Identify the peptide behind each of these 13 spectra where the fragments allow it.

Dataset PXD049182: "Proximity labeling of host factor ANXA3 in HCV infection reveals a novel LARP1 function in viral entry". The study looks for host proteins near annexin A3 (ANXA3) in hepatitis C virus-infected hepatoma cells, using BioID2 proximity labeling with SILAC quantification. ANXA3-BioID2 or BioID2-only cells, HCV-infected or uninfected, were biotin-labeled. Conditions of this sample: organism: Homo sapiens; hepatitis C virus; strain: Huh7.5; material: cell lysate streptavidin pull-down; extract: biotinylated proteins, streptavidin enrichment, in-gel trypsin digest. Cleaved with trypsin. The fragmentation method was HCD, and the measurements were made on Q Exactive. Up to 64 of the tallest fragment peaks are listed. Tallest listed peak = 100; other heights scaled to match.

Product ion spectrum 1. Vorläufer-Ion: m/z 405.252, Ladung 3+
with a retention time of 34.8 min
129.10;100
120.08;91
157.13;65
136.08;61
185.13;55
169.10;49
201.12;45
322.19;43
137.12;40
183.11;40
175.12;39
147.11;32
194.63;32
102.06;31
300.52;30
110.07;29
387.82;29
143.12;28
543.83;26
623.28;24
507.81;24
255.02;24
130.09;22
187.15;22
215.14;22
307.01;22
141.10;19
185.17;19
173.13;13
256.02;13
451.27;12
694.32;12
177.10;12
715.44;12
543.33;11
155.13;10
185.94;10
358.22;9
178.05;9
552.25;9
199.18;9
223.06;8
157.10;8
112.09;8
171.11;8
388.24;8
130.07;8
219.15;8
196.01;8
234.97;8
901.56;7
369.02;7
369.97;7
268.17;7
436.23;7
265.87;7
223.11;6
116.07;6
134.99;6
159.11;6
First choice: KALLTLADGRR
Assignment confidence: 0.90
Peaks accounted for:
129.10;100 ?
120.08;91 ?
157.13;65 ?
136.08;61 ?
185.13;55 ?
169.10;49 ?
201.12;45 ?
322.19;43 ?
137.12;40 ?
183.11;40 b2-NH3
175.12;39 y1
147.11;32 ?
194.63;32 y3²⁺
102.06;31 ?
300.52;30 ?
110.07;29 ?
387.82;29 ?
143.12;28 ?
543.83;26 ?
623.28;24 ?
507.81;24 y9²⁺
255.02;24 ?
130.09;22 ?
187.15;22 ?
215.14;22 ?
307.01;22 ?
141.10;19 ?
185.17;19 ?
173.13;13 ?
256.02;13 ?
451.27;12 y8²⁺
694.32;12 ?
177.10;12 ?
715.44;12 ?
543.33;11 y10²⁺
155.13;10 ?
185.94;10 ?
358.22;9 ?
178.05;9 ?
552.25;9 ?
199.18;9 ?
223.06;8 ?
157.10;8 ?
112.09;8 Imm-R-NH3
171.11;8 ?
388.24;8 y3
130.07;8 ?
219.15;8 ?
196.01;8 ?
234.97;8 ?
901.56;7 ?
369.02;7 ?
369.97;7 ?
268.17;7 ?
436.23;7 ?
265.87;7 ?
223.11;6 ?
116.07;6 ?
134.99;6 ?
159.11;6 ?

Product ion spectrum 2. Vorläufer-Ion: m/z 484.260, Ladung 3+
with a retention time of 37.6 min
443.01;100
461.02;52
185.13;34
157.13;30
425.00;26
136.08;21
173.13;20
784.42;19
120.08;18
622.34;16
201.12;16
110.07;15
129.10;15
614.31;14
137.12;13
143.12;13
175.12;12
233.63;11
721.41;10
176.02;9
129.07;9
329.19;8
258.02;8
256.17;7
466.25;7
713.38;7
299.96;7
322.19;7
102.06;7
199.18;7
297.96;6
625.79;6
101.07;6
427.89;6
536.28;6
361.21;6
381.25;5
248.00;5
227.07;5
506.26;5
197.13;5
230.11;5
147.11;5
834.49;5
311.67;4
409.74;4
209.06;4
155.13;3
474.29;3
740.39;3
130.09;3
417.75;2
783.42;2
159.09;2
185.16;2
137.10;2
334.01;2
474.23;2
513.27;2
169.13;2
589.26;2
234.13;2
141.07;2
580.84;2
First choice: AGNNM[+15.9949]LLVGVHGPR
Assignment confidence: 0.99
Peaks accounted for:
443.01;100 ?
461.02;52 ?
185.13;34 ?
157.13;30 ?
425.00;26 ?
136.08;21 ?
173.13;20 ?
784.42;19 ?
120.08;18 ?
622.34;16 y6
201.12;16 ?
110.07;15 Imm-H
129.10;15 ?
614.31;14 ?
137.12;13 ?
143.12;13 ?
175.12;12 y1
233.63;11 y4²⁺
721.41;10 y7
176.02;9 ?
129.07;9 b2
329.19;8 y3
258.02;8 ?
256.17;7 ?
466.25;7 y4
713.38;7 ?
299.96;7 ?
322.19;7 ?
102.06;7 ?
199.18;7 ?
297.96;6 ?
625.79;6 ?
101.07;6 a2
427.89;6 ?
536.28;6 ?
361.21;6 y7²⁺
381.25;5 ?
248.00;5 ?
227.07;5 ?
506.26;5 ?
197.13;5 ?
230.11;5 ?
147.11;5 ?
834.49;5 ?
311.67;4 y6²⁺
409.74;4 ?
209.06;4 ?
155.13;3 ?
474.29;3 y9²⁺
740.39;3 ?
130.09;3 ?
417.75;2 y8²⁺
783.42;2 ?
159.09;2 ?
185.16;2 ?
137.10;2 ?
334.01;2 ?
474.23;2 ?
513.27;2 ?
169.13;2 ?
589.26;2 ?
234.13;2 ?
141.07;2 ?
580.84;2 ?

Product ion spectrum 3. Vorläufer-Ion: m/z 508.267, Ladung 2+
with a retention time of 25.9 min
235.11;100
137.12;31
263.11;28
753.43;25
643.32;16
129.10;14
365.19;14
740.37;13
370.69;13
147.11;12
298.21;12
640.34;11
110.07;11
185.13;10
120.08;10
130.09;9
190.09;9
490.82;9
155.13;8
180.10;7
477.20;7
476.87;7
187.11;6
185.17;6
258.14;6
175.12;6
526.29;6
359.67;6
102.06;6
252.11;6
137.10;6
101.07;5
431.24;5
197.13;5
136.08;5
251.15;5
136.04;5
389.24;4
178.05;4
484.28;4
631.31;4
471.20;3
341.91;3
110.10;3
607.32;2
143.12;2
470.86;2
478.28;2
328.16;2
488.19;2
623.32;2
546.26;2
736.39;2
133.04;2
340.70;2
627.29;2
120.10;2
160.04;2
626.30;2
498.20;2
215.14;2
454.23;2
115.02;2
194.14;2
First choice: KEHMTLEK
Assignment confidence: 0.80
Competing matches: something unlisted (confidence 0.20)
Peaks accounted for:
235.11;100 ?
137.12;31 ?
263.11;28 ?
753.43;25 ?
643.32;16 ?
129.10;14 y1-H2O
365.19;14 ?
740.37;13 b6
370.69;13 b6²⁺
147.11;12 y1
298.21;12 ?
640.34;11 ?
110.07;11 Imm-H
185.13;10 ?
120.08;10 ?
130.09;9 y1-NH3
190.09;9 ?
490.82;9 ?
155.13;8 ?
180.10;7 ?
477.20;7 ?
476.87;7 ?
187.11;6 ?
185.17;6 ?
258.14;6 b2
175.12;6 ?
526.29;6 ?
359.67;6 ?
102.06;6 Imm-E
252.11;6 ?
137.10;6 ?
101.07;5 ?
431.24;5 ?
197.13;5 ?
136.08;5 ?
251.15;5 ?
136.04;5 ?
389.24;4 y3
178.05;4 ?
484.28;4 ?
631.31;4 ?
471.20;3 ?
341.91;3 ?
110.10;3 ?
607.32;2 ?
143.12;2 ?
470.86;2 ?
478.28;2 ?
328.16;2 ?
488.19;2 ?
623.32;2 ?
546.26;2 ?
736.39;2 ?
133.04;2 ?
340.70;2 ?
627.29;2 b5
120.10;2 ?
160.04;2 ?
626.30;2 ?
498.20;2 ?
215.14;2 ?
454.23;2 ?
115.02;2 ?
194.14;2 ?

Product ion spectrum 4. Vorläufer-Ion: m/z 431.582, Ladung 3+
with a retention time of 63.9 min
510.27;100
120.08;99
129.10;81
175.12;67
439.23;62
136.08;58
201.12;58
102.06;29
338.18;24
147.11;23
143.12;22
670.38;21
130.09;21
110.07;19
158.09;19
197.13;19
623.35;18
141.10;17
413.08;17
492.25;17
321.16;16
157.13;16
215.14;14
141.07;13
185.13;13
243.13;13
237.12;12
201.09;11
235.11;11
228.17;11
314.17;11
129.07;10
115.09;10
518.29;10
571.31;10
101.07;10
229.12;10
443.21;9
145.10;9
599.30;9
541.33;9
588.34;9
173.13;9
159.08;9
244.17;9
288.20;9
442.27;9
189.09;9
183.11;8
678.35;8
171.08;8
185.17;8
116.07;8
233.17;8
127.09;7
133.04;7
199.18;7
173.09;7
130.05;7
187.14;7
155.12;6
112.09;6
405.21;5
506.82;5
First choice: VKLEAEIATYR
Assignment confidence: 0.99
Peaks accounted for:
510.27;100 y4
120.08;99 ?
129.10;81 ?
175.12;67 y1
439.23;62 y3
136.08;58 Imm-Y
201.12;58 ?
102.06;29 Imm-E
338.18;24 y2
147.11;23 ?
143.12;22 ?
670.38;21 b6
130.09;21 ?
110.07;19 ?
158.09;19 y1-NH3
197.13;19 ?
623.35;18 y5
141.10;17 ?
413.08;17 ?
492.25;17 y4-H2O
321.16;16 y2-NH3
157.13;16 ?
215.14;14 ?
141.07;13 ?
185.13;13 ?
243.13;13 ?
237.12;12 ?
201.09;11 ?
235.11;11 ?
228.17;11 b2
314.17;11 internal-LEA
129.07;10 ?
115.09;10 ?
518.29;10 ?
571.31;10 ?
101.07;10 ?
229.12;10 ?
443.21;9 internal-LEAE
145.10;9 ?
599.30;9 ?
541.33;9 b5
588.34;9 ?
173.13;9 ?
159.08;9 ?
244.17;9 ?
288.20;9 ?
442.27;9 internal-KLEA
189.09;9 ?
183.11;8 ?
678.35;8 ?
171.08;8 ?
185.17;8 ?
116.07;8 ?
233.17;8 ?
127.09;7 ?
133.04;7 ?
199.18;7 ?
173.09;7 ?
130.05;7 ?
187.14;7 ?
155.12;6 ?
112.09;6 Imm-R-NH3
405.21;5 ?
506.82;5 ?

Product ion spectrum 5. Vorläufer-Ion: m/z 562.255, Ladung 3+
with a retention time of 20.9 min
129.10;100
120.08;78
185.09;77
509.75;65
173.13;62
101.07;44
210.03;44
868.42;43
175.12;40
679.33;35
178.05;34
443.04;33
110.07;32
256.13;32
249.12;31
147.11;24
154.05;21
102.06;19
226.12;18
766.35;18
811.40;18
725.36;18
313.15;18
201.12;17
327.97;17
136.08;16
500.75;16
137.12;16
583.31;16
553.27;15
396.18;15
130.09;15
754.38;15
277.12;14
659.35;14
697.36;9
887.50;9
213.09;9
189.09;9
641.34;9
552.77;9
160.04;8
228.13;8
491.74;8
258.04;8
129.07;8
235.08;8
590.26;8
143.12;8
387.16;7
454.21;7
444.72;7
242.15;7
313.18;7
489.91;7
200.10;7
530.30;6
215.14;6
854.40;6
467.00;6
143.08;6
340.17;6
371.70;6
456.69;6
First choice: KM[+15.9949]EGQNSQSPQC[+57.0215]FK
Assignment confidence: 0.90
Peaks accounted for:
129.10;100 y1-H2O
120.08;78 Imm-F
185.09;77 ?
509.75;65 ?
173.13;62 ?
101.07;44 Imm-Q
210.03;44 ?
868.42;43 ?
175.12;40 ?
679.33;35 y5
178.05;34 ?
443.04;33 ?
110.07;32 ?
256.13;32 ?
249.12;31 ?
147.11;24 y1
154.05;21 ?
102.06;19 Imm-E
226.12;18 ?
766.35;18 y6
811.40;18 ?
725.36;18 ?
313.15;18 ?
201.12;17 ?
327.97;17 ?
136.08;16 ?
500.75;16 ?
137.12;16 ?
583.31;16 ?
553.27;15 ?
396.18;15 b7²⁺
130.09;15 y1-NH3
754.38;15 ?
277.12;14 ?
659.35;14 ?
697.36;9 ?
887.50;9 ?
213.09;9 ?
189.09;9 ?
641.34;9 ?
552.77;9 ?
160.04;8 ?
228.13;8 ?
491.74;8 ?
258.04;8 ?
129.07;8 ?
235.08;8 ?
590.26;8 b5
143.12;8 ?
387.16;7 b3-H2O
454.21;7 y3
444.72;7 ?
242.15;7 ?
313.18;7 ?
489.91;7 ?
200.10;7 ?
530.30;6 ?
215.14;6 ?
854.40;6 ?
467.00;6 ?
143.08;6 ?
340.17;6 y5²⁺
371.70;6 ?
456.69;6 ?

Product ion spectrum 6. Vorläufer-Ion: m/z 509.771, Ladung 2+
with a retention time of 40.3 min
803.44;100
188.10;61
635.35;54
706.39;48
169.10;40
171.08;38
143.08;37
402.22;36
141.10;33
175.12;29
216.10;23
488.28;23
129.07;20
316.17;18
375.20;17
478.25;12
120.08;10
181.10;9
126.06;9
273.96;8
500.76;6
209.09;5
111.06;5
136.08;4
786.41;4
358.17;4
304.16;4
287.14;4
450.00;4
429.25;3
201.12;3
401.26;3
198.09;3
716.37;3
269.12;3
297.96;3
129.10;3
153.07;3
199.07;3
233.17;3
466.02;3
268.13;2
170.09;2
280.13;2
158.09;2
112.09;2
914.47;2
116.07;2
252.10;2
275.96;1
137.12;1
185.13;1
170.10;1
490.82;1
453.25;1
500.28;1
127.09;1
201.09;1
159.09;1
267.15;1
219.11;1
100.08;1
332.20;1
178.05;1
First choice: NTPAFLAER
Assignment confidence: 0.99
Peaks accounted for:
803.44;100 y7
188.10;61 a2
635.35;54 y5
706.39;48 y6
169.10;40 internal-PA
171.08;38 ?
143.08;37 ?
402.22;36 y7²⁺
141.10;33 internal-PA-CO
175.12;29 y1
216.10;23 b2
488.28;23 y4
129.07;20 ?
316.17;18 internal-PAF
375.20;17 y3
478.25;12 ?
120.08;10 Imm-F
181.10;9 ?
126.06;9 ?
273.96;8 ?
500.76;6 precursor-H2O²⁺
209.09;5 ?
111.06;5 ?
136.08;4 ?
786.41;4 y7-NH3
358.17;4 y3-NH3
304.16;4 y2
287.14;4 y2-NH3
450.00;4 ?
429.25;3 internal-PAFL
201.12;3 ?
401.26;3 ?
198.09;3 b2-H2O
716.37;3 ?
269.12;3 ?
297.96;3 ?
129.10;3 ?
153.07;3 ?
199.07;3 b2-NH3
233.17;3 ?
466.02;3 ?
268.13;2 ?
170.09;2 ?
280.13;2 ?
158.09;2 y1-NH3
112.09;2 Imm-R-NH3
914.47;2 ?
116.07;2 ?
252.10;2 ?
275.96;1 ?
137.12;1 ?
185.13;1 internal-LA
170.10;1 internal-PA iso1
490.82;1 ?
453.25;1 ?
500.28;1 ?
127.09;1 ?
201.09;1 internal-AE
159.09;1 ?
267.15;1 ?
219.11;1 internal-AF
100.08;1 ?
332.20;1 internal-AFL
178.05;1 ?

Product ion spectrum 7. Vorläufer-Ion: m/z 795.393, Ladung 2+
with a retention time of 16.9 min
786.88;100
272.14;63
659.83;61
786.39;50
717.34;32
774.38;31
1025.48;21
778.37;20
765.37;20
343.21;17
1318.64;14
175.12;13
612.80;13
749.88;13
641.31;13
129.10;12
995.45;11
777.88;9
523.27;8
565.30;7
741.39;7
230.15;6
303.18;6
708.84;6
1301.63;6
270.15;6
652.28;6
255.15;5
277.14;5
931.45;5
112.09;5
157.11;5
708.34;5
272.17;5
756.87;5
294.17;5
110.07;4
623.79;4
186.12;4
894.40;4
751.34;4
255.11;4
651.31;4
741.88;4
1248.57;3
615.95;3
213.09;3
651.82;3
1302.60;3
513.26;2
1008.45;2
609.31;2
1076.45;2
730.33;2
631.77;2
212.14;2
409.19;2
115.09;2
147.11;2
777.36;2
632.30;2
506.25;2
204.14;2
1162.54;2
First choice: RDHRPPC[+57.0215]AQEAPR
Assignment confidence: 0.99
Peaks accounted for:
786.88;100 precursor-NH3²⁺
272.14;63 b2
659.83;61 y11²⁺
786.39;50 precursor-H2O²⁺
717.34;32 y12²⁺
774.38;31 ?
1025.48;21 y9
778.37;20 ?
765.37;20 ?
343.21;17 y3
1318.64;14 y11
175.12;13 y1
612.80;13 ?
749.88;13 ?
641.31;13 ?
129.10;12 ?
995.45;11 ?
777.88;9 ?
523.27;8 ?
565.30;7 b4
741.39;7 b6-H2O
230.15;6 ?
303.18;6 ?
708.84;6 b12²⁺ iso1
1301.63;6 y11-NH3
270.15;6 ?
652.28;6 ?
255.15;5 y2-NH3
277.14;5 ?
931.45;5 ?
112.09;5 Imm-R-NH3
157.11;5 y1-H2O
708.34;5 b12²⁺
272.17;5 y2
756.87;5 ?
294.17;5 internal-HR
110.07;4 Imm-H
623.79;4 ?
186.12;4 ?
894.40;4 ?
751.34;4 ?
255.11;4 b2-NH3
651.31;4 y11-NH3²⁺
741.88;4 ?
1248.57;3 ?
615.95;3 ?
213.09;3 ?
651.82;3 ?
1302.60;3 ?
513.26;2 ?
1008.45;2 y9-NH3
609.31;2 ?
1076.45;2 ?
730.33;2 ?
631.77;2 ?
212.14;2 ?
409.19;2 b3
115.09;2 ?
147.11;2 ?
777.36;2 ?
632.30;2 ?
506.25;2 ?
204.14;2 ?
1162.54;2 ?

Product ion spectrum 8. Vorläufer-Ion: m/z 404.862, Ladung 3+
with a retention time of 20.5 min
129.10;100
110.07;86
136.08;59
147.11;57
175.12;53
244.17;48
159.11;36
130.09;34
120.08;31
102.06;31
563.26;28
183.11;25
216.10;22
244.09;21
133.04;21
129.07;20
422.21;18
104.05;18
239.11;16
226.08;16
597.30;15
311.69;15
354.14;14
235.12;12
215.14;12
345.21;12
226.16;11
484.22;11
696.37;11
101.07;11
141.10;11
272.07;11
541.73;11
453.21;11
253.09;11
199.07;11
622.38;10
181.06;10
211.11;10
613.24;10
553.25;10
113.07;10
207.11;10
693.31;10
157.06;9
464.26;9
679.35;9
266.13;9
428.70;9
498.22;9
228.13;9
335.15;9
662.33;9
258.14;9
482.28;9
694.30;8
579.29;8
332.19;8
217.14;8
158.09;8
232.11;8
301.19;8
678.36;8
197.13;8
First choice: LNEC[+57.0215]VDHTPK
Assignment confidence: 0.99
Peaks accounted for:
129.10;100 y1-H2O
110.07;86 Imm-H
136.08;59 ?
147.11;57 y1
175.12;53 ?
244.17;48 y2
159.11;36 ?
130.09;34 y1-NH3
120.08;31 ?
102.06;31 Imm-E
563.26;28 ?
183.11;25 ?
216.10;22 ?
244.09;21 ?
133.04;21 Imm-C(cam)
129.07;20 ?
422.21;18 ?
104.05;18 ?
239.11;16 ?
226.08;16 ?
597.30;15 y5
311.69;15 ?
354.14;14 internal-DHT
235.12;12 ?
215.14;12 ?
345.21;12 y3
226.16;11 y2-H2O
484.22;11 y8-H2O²⁺
696.37;11 y6
101.07;11 ?
141.10;11 ?
272.07;11 ?
541.73;11 y9-NH3²⁺
453.21;11 internal-VDHT
253.09;11 ?
199.07;11 ?
622.38;10 ?
181.06;10 ?
211.11;10 b2-NH3
613.24;10 ?
553.25;10 ?
113.07;10 ?
207.11;10 ?
693.31;10 ?
157.06;9 ?
464.26;9 y4-H2O
679.35;9 y6-NH3
266.13;9 ?
428.70;9 y7²⁺
498.22;9 ?
228.13;9 b2
335.15;9 ?
662.33;9 ?
258.14;9 ?
482.28;9 y4
694.30;8 ?
579.29;8 y5-H2O
332.19;8 ?
217.14;8 ?
158.09;8 ?
232.11;8 ?
301.19;8 ?
678.36;8 y6-H2O
197.13;8 ?

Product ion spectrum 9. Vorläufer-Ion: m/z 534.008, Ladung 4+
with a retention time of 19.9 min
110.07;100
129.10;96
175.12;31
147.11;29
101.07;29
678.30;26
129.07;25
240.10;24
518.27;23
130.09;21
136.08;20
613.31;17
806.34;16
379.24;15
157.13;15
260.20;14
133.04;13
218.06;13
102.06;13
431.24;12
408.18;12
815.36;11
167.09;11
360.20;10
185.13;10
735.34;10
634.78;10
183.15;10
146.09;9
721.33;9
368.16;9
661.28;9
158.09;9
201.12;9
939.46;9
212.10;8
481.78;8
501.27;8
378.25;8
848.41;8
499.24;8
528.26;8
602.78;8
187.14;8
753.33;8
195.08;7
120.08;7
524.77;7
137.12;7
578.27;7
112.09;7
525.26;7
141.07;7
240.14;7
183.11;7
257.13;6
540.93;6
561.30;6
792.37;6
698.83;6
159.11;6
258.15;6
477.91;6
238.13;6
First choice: QQQQSGNHPITVHC[+57.0215]SAGAGR
Assignment confidence: 0.90
Peaks accounted for:
110.07;100 Imm-H
129.10;96 ?
175.12;31 y1
147.11;29 ?
101.07;29 a1
678.30;26 y7
129.07;25 ?
240.10;24 b2-NH3
518.27;23 y6
130.09;21 ?
136.08;20 ?
613.31;17 y12²⁺
806.34;16 ?
379.24;15 ?
157.13;15 ?
260.20;14 ?
133.04;13 Imm-C(cam)
218.06;13 ?
102.06;13 ?
431.24;12 y5
408.18;12 y8²⁺
815.36;11 y8
167.09;11 ?
360.20;10 y4
185.13;10 ?
735.34;10 ?
634.78;10 ?
183.15;10 ?
146.09;9 ?
721.33;9 ?
368.16;9 b3-NH3
661.28;9 y7-NH3
158.09;9 y1-NH3
201.12;9 ?
939.46;9 ?
212.10;8 ?
481.78;8 ?
501.27;8 ?
378.25;8 ?
848.41;8 ?
499.24;8 y10-H2O²⁺
528.26;8 ?
602.78;8 ?
187.14;8 ?
753.33;8 b7-H2O
195.08;7 ?
120.08;7 ?
524.77;7 ?
137.12;7 ?
578.27;7 ?
112.09;7 Imm-R-NH3
525.26;7 ?
141.07;7 ?
240.14;7 ?
183.11;7 ?
257.13;6 b2
540.93;6 y16³⁺
561.30;6 ?
792.37;6 ?
698.83;6 ?
159.11;6 ?
258.15;6 ?
477.91;6 ?
238.13;6 ?

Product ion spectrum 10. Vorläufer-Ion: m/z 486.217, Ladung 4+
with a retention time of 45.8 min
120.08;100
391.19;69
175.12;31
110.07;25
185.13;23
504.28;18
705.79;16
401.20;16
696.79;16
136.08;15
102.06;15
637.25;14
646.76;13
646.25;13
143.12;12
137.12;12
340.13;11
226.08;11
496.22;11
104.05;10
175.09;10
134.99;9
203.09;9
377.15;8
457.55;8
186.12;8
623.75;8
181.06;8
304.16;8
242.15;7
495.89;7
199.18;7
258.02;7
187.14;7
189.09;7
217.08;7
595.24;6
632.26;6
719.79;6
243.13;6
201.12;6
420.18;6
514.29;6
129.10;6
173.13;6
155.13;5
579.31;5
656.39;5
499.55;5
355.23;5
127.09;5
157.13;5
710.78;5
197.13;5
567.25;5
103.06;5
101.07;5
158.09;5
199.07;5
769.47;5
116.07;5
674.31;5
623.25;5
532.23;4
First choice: EFQC[+57.0215]EDGEAC[+57.0215]IVLSER
Assignment confidence: 0.90
Peaks accounted for:
120.08;100 Imm-F
391.19;69 y3
175.12;31 y1
110.07;25 ?
185.13;23 ?
504.28;18 y4
705.79;16 ?
401.20;16 ?
696.79;16 ?
136.08;15 ?
102.06;15 a1
637.25;14 ?
646.76;13 ?
646.25;13 ?
143.12;12 ?
137.12;12 ?
340.13;11 ?
226.08;11 ?
496.22;11 ?
104.05;10 ?
175.09;10 ?
134.99;9 ?
203.09;9 ?
377.15;8 ?
457.55;8 ?
186.12;8 ?
623.75;8 ?
181.06;8 ?
304.16;8 y2
242.15;7 ?
495.89;7 ?
199.18;7 ?
258.02;7 ?
187.14;7 ?
189.09;7 ?
217.08;7 ?
595.24;6 ?
632.26;6 ?
719.79;6 ?
243.13;6 ?
201.12;6 ?
420.18;6 ?
514.29;6 ?
129.10;6 ?
173.13;6 ?
155.13;5 ?
579.31;5 ?
656.39;5 ?
499.55;5 ?
355.23;5 ?
127.09;5 ?
157.13;5 ?
710.78;5 ?
197.13;5 ?
567.25;5 ?
103.06;5 ?
101.07;5 Imm-Q
158.09;5 y1-NH3
199.07;5 ?
769.47;5 ?
116.07;5 ?
674.31;5 ?
623.25;5 ?
532.23;4 ?

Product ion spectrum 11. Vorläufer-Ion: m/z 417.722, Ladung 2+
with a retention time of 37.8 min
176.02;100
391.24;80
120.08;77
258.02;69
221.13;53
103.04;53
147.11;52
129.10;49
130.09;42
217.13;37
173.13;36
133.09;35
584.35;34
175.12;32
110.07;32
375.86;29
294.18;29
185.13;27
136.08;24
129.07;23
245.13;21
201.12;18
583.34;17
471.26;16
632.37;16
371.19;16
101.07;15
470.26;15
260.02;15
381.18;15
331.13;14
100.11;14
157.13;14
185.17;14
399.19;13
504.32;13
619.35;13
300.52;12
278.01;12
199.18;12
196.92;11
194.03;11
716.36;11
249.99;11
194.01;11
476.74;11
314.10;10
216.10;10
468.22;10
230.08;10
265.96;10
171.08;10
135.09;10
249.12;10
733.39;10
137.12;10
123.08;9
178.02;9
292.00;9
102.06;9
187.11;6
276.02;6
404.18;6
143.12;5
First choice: TNDLPFK
Assignment confidence: 0.99
Peaks accounted for:
176.02;100 ?
391.24;80 y3
120.08;77 Imm-F
258.02;69 ?
221.13;53 ?
103.04;53 ?
147.11;52 y1
129.10;49 y1-H2O
130.09;42 y1-NH3
217.13;37 ?
173.13;36 ?
133.09;35 ?
584.35;34 ?
175.12;32 ?
110.07;32 ?
375.86;29 ?
294.18;29 y2
185.13;27 ?
136.08;24 ?
129.07;23 ?
245.13;21 ?
201.12;18 ?
583.34;17 ?
471.26;16 ?
632.37;16 ?
371.19;16 ?
101.07;15 ?
470.26;15 ?
260.02;15 ?
381.18;15 ?
331.13;14 b3
100.11;14 ?
157.13;14 ?
185.17;14 ?
399.19;13 ?
504.32;13 y4
619.35;13 y5
300.52;12 ?
278.01;12 ?
199.18;12 ?
196.92;11 ?
194.03;11 ?
716.36;11 y6-NH3
249.99;11 ?
194.01;11 ?
476.74;11 ?
314.10;10 b3-NH3
216.10;10 b2
468.22;10 ?
230.08;10 ?
265.96;10 ?
171.08;10 ?
135.09;10 ?
249.12;10 ?
733.39;10 y6
137.12;10 ?
123.08;9 ?
178.02;9 ?
292.00;9 ?
102.06;9 ?
187.11;6 ?
276.02;6 ?
404.18;6 ?
143.12;5 ?

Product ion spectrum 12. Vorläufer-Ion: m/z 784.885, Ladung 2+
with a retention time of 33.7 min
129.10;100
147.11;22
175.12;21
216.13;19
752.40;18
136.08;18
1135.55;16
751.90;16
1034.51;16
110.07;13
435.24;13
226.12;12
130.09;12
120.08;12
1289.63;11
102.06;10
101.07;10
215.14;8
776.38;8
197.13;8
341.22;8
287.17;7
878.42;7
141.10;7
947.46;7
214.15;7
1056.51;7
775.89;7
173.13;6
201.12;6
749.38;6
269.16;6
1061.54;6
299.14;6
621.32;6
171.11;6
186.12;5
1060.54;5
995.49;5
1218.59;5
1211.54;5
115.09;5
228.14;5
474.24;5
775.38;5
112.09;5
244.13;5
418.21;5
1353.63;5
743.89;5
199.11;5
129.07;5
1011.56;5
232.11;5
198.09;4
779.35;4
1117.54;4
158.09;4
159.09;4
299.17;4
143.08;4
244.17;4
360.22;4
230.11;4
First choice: SKAM[+15.9949]TGVEQWPYR
Assignment confidence: 0.99
Peaks accounted for:
129.10;100 ?
147.11;22 ?
175.12;21 y1
216.13;19 b2
752.40;18 ?
136.08;18 Imm-Y
1135.55;16 y9
751.90;16 ?
1034.51;16 y8
110.07;13 ?
435.24;13 y3
226.12;12 ?
130.09;12 ?
120.08;12 ?
1289.63;11 y11-CH4SO
102.06;10 Imm-E
101.07;10 Imm-Q
215.14;8 ?
776.38;8 ?
197.13;8 ?
341.22;8 ?
287.17;7 b3
878.42;7 y6
141.10;7 ?
947.46;7 ?
214.15;7 ?
1056.51;7 ?
775.89;7 ?
173.13;6 ?
201.12;6 ?
749.38;6 y5
269.16;6 b3-H2O
1061.54;6 ?
299.14;6 ?
621.32;6 y4
171.11;6 ?
186.12;5 ?
1060.54;5 ?
995.49;5 ?
1218.59;5 y10-CH4SO
1211.54;5 ?
115.09;5 ?
228.14;5 ?
474.24;5 ?
775.38;5 ?
112.09;5 Imm-R-NH3
244.13;5 ?
418.21;5 y3-NH3
1353.63;5 y11
743.89;5 ?
199.11;5 b2-NH3
129.07;5 ?
1011.56;5 ?
232.11;5 ?
198.09;4 ?
779.35;4 ?
1117.54;4 ?
158.09;4 y1-NH3
159.09;4 Imm-W
299.17;4 ?
143.08;4 ?
244.17;4 ?
360.22;4 ?
230.11;4 ?

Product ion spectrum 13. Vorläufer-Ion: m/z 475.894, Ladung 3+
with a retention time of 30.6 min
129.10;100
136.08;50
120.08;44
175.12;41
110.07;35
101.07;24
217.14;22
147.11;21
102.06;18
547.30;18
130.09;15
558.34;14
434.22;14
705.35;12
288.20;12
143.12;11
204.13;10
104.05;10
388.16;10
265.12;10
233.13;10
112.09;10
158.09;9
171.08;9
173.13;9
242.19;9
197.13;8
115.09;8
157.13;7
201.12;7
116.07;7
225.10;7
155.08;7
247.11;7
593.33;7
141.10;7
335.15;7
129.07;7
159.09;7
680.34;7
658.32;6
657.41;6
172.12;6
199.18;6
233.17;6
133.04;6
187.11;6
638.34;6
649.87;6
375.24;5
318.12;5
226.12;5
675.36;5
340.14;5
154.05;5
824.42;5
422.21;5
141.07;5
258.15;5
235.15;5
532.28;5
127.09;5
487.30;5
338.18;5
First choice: SKDC[+57.0215]M[+15.9949]LQIVC[+57.0215]R
Assignment confidence: 0.99
Peaks accounted for:
129.10;100 ?
136.08;50 ?
120.08;44 ?
175.12;41 y1
110.07;35 ?
101.07;24 Imm-Q
217.14;22 ?
147.11;21 ?
102.06;18 ?
547.30;18 y4
130.09;15 ?
558.34;14 ?
434.22;14 y3
705.35;12 ?
288.20;12 ?
143.12;11 ?
204.13;10 ?
104.05;10 Imm-M
388.16;10 ?
265.12;10 ?
233.13;10 ?
112.09;10 Imm-R-NH3
158.09;9 y1-NH3
171.08;9 ?
173.13;9 ?
242.19;9 ?
197.13;8 ?
115.09;8 ?
157.13;7 ?
201.12;7 ?
116.07;7 ?
225.10;7 ?
155.08;7 ?
247.11;7 ?
593.33;7 ?
141.10;7 ?
335.15;7 y2
129.07;7 ?
159.09;7 ?
680.34;7 ?
658.32;6 ?
657.41;6 ?
172.12;6 ?
199.18;6 ?
233.17;6 ?
133.04;6 Imm-C(cam)
187.11;6 ?
638.34;6 ?
649.87;6 ?
375.24;5 ?
318.12;5 y2-NH3
226.12;5 ?
675.36;5 y5
340.14;5 ?
154.05;5 ?
824.42;5 ?
422.21;5 ?
141.07;5 ?
258.15;5 ?
235.15;5 ?
532.28;5 ?
127.09;5 ?
487.30;5 ?
338.18;5 y5²⁺